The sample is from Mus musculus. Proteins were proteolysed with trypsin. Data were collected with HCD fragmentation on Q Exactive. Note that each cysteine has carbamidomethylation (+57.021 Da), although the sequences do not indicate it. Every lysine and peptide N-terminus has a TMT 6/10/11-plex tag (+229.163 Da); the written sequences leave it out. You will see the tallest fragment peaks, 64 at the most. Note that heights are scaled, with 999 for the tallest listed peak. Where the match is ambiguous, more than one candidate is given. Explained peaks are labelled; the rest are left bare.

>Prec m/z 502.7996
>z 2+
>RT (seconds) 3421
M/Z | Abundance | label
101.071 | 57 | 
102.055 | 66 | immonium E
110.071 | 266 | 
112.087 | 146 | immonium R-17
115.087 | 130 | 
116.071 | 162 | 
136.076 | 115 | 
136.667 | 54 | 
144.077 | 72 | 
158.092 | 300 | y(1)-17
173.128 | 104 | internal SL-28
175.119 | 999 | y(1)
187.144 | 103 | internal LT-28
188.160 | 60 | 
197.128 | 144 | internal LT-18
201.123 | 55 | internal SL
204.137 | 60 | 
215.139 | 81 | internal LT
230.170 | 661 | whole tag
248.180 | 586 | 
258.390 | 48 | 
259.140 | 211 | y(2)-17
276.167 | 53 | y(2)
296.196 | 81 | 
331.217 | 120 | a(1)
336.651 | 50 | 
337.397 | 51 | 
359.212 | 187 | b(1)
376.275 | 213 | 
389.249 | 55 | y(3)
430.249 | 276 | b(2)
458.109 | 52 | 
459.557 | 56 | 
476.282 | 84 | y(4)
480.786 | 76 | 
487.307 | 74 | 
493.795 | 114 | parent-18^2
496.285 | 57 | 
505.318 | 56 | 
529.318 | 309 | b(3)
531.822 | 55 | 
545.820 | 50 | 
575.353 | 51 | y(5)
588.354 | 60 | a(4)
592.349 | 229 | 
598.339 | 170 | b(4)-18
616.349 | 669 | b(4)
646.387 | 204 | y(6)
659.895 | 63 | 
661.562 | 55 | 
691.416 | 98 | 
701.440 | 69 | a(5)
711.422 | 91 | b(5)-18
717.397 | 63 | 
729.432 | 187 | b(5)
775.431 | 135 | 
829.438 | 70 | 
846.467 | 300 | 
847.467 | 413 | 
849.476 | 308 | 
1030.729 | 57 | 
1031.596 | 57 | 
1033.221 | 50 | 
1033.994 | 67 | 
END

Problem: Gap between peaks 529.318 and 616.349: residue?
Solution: The two peaks differ by 87.031; this matches serine (S), residue mass 87.032.

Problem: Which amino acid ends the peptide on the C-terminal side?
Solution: The residue is arginine (R).

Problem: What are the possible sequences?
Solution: EAVSLTR (confident, 99%)